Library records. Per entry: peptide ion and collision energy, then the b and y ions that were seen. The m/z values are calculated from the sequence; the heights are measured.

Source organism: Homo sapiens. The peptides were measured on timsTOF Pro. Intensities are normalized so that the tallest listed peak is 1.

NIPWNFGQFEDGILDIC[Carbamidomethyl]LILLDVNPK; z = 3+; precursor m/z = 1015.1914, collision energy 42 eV
358.208   1.000 (y(3))
685.388   0.883 (y(6))
511.266   0.783 (b(4))
572.304   0.783 (y(5))
829.399   0.617 (b(7))
911.556   0.561 (y(8))
649.381   0.539 (y(11)^2)
592.839   0.461 (y(10)^2)
625.309   0.433 (b(5))
457.277   0.367 (y(4))
1405.617   0.339 (b(12))
512.824   0.311 (y(9)^2)
1024.640   0.311 (y(9))
957.458   0.306 (b(8))
848.489   0.289 (y(15)^2)
1104.526   0.278 (b(9))
798.472   0.256 (y(7))
1184.671   0.106 (y(10))

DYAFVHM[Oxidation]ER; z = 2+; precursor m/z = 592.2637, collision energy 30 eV
279.098   1.000 (b(2))
350.135   0.923 (b(3))
588.256   0.836 (y(4))
834.393   0.700 (y(6))
687.324   0.555 (y(5))
304.162   0.550 (y(2))
451.197   0.500 (y(3))
497.203   0.341 (b(4))
905.430   0.300 (y(7))

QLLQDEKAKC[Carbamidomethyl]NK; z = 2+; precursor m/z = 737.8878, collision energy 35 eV
483.293   1.000 (b(4))
242.150   0.856 (b(2))
1120.542   0.754 (y(9))
355.234   0.712 (b(3))
992.483   0.704 (y(8))
877.456   0.619 (y(7))
1233.626   0.356 (y(10))

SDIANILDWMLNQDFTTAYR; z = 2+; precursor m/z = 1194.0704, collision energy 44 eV
614.314   1.000 (b(6))
842.425   0.925 (b(8))
510.267   0.850 (y(4))
1159.545   0.714 (b(10))
387.187   0.684 (b(4))
758.383   0.602 (y(6))
1115.512   0.534 (y(9))
1028.505   0.496 (b(9))
409.219   0.428 (y(3))
727.398   0.414 (b(7))
1272.629   0.308 (b(11))
611.315   0.286 (y(5))
873.410   0.195 (y(7))
1001.469   0.173 (y(8))

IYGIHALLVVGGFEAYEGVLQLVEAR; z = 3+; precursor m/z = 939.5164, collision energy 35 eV
869.444   1.000 (y(16)^2)
557.317   0.597 (y(10)^2)
770.930   0.544 (b(15)^2)
587.351   0.523 (y(5))
715.410   0.497 (y(6))
738.888   0.487 (y(13)^2)
375.199   0.466 (y(3))
828.494   0.445 (y(7))
674.367   0.429 (y(12)^2)
670.890   0.414 (b(13)^2)
945.493   0.403 (b(18)^2)
768.440   0.382 (b(7))
984.584   0.372 (y(9))
852.461   0.366 (b(16)^2)
1113.626   0.319 (y(10))
995.028   0.314 (b(19)^2)
474.267   0.298 (y(4))
916.983   0.278 (b(17)^2)
918.978   0.278 (y(17)^2)
735.411   0.246 (b(14)^2)
1347.727   0.225 (y(12))
1276.690   0.173 (y(11))
980.593   0.147 (b(9))